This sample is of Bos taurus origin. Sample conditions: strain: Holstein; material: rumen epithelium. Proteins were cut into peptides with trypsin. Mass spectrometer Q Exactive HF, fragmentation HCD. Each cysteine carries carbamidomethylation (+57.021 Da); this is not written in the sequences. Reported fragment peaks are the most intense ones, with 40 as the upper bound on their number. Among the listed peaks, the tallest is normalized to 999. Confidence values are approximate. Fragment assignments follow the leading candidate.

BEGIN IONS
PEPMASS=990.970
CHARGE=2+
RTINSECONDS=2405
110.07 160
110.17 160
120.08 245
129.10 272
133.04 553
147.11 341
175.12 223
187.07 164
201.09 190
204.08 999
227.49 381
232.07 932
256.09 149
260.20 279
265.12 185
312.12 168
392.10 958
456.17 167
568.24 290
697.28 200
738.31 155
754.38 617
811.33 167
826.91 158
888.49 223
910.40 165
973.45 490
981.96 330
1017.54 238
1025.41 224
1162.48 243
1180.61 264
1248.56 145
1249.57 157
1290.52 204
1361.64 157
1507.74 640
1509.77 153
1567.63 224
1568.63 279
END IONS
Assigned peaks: 147.11 = y1, 260.20 = y2, 888.49 = y7, 1017.54 = y8, 1180.61 = y9, 1507.74 = y12, 754.38 = y12^2+, 201.09 = b2, 129.10 = y1-18, 312.12 = b3-18, 456.17 = b5-18, 981.96 = precursor-18^2+
Putative peptide: EAEGSPTEYEKEIEELK
P(correct): 0.90
Mods: none | Elemental formula: C85H133N19O35 | Bonds covered: 7 of 16 | Neutral mass: 1979.925 Da